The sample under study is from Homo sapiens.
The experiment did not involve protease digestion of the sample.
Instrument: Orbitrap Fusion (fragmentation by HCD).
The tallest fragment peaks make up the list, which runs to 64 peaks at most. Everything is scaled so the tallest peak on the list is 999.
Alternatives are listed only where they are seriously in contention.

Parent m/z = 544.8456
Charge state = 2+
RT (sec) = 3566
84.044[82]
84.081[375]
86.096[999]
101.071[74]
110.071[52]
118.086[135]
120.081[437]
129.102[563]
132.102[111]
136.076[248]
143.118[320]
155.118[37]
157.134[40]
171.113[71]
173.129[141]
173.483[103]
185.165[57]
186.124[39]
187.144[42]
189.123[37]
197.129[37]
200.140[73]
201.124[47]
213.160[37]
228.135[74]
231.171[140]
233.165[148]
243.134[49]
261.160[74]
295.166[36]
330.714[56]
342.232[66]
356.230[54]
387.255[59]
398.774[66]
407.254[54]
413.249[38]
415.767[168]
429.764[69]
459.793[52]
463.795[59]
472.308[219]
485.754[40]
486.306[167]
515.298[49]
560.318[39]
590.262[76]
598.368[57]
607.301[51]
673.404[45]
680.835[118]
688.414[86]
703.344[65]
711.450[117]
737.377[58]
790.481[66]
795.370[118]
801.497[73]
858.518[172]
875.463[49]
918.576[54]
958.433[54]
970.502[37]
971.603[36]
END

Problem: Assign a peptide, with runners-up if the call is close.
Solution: GLKGKNIFLV (99%)

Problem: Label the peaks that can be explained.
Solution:
L/I immonium 86.096
F immonium 120.081
K-17 immonium 84.081
a_2 143.118
b_8 858.518
b_9^2+ 486.306
internal IF-28 233.165
y_2 231.171
y_1 118.086
b_7 711.450
internal NI 228.135
internal IF 261.160
internal NI-28 200.140
b_2 171.113
b_8^2+ 429.764
y_7 790.481
b_6 598.368
y_8 918.576
b_4 356.230
y_8^2+ 459.793
internal KG 186.124
internal GKNI 413.249
y_2-18 213.160
b_9 971.603

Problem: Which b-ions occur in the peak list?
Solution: b2, b4, b6, b7, b8 and b9.

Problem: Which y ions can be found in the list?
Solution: y1, y2, y7 and y8.